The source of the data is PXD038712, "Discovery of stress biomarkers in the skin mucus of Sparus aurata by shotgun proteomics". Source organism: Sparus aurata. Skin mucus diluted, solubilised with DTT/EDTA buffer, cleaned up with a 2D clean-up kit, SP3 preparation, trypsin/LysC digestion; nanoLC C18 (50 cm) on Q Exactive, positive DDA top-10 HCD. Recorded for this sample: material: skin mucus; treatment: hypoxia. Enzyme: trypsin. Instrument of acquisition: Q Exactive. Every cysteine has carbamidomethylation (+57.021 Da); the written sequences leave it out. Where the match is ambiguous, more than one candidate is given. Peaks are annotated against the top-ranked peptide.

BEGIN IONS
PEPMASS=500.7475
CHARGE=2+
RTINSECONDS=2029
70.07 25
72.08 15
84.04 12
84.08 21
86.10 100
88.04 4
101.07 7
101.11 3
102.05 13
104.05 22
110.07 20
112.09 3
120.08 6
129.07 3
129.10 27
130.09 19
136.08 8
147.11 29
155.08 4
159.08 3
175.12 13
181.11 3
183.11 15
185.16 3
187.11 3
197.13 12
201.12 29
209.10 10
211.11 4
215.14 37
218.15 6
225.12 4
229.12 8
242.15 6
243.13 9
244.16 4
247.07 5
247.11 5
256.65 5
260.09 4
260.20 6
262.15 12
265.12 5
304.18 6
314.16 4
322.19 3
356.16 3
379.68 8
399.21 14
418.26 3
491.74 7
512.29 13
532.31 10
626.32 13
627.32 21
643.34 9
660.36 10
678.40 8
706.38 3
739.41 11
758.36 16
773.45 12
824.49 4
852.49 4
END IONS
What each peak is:
- 175.12: y1
- 262.15: y2
- 399.21: y3
- 512.29: y4
- 256.65: y4(2+)
- 627.32: y5
- 314.16: y5(2+)
- 758.36: y6
- 379.68: y6(2+)
- 243.13: b2
- 225.12: b2-18
- 356.16: b3-18
- 102.05: a1
- 215.14: a2
- 491.74: p-18(2+)
- 201.12: internal DL-28
- 229.12: internal DL
- 247.07: internal MD
- 84.04: E-18 immonium
- 86.10: L/I immonium
- 88.04: D immonium
- 104.05: M immonium
- 110.07: H immonium
- 112.09: R-17 immonium
Proposed peptide: ELMDLHSR
Match confidence: 99%
PTMs: none
Formula: C41H69N13O14S
Calculated monoisotopic mass: 999.4808 Da
Precursor mass error: -0.3 ppm
Share of listed intensity explained: 52%
Bond coverage: 6 of 7
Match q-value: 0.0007
Source protein: Envoplakin a (evpla, A0A671YGU6)